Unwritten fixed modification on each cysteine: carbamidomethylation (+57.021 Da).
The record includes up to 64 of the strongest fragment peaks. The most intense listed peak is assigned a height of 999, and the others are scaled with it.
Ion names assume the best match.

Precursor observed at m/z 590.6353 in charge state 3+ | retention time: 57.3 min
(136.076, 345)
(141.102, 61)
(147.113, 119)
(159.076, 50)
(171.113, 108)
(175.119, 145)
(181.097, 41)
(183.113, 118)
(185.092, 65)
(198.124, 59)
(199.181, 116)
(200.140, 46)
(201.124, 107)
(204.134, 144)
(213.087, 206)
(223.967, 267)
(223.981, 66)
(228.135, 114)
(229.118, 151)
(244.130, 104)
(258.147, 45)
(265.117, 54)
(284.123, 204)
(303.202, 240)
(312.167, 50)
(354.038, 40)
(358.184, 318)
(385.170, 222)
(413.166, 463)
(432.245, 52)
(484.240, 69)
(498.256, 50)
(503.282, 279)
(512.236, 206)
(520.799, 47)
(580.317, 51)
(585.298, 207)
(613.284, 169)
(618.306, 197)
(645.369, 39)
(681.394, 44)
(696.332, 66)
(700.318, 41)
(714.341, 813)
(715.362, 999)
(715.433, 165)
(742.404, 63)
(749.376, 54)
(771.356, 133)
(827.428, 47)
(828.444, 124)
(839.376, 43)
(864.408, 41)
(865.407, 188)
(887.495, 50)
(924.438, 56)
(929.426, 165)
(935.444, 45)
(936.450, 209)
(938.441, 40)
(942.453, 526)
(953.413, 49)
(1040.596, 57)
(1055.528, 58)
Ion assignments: 147.113 y1; 204.134 y2; 303.202 y3; 432.245 y4; 503.282 y5; 618.306 y6; 715.362 y7; 358.184 y7^2; 828.444 y8; 585.298 b7; 714.341 b8; 827.428 b9; 942.453 b10; 1055.528 b11; 312.167 b4-H2O; 696.332 b8-H2O; 924.438 b10-H2O; 159.076 internal SA; 185.092 internal PS; 201.124 internal ID-CO; 213.087 internal PD; 229.118 internal ID; 284.123 internal PDA; 385.170 internal PSAE; 413.166 internal PDAE; 498.256 internal PSAEI; 512.236 internal PDAEV; 613.284 internal PSAEID
Potential peptides: {"GGSKPSAEIDLPDAEVGK": "99%"}
Molecular formula: C75H124N20O29
Calculated monoisotopic mass: 1768.8843 Da
Mass error: -0.1 ppm
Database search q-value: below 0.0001

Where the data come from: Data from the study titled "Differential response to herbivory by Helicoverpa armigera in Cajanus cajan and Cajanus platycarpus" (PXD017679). The sample was obtained from Cajanus cajan. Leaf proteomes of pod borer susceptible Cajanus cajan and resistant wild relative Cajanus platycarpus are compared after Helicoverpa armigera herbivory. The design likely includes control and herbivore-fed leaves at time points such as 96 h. Recorded for this sample: material: leaf. Peptides were generated by digestion with trypsin. Measured on Q Exactive HF.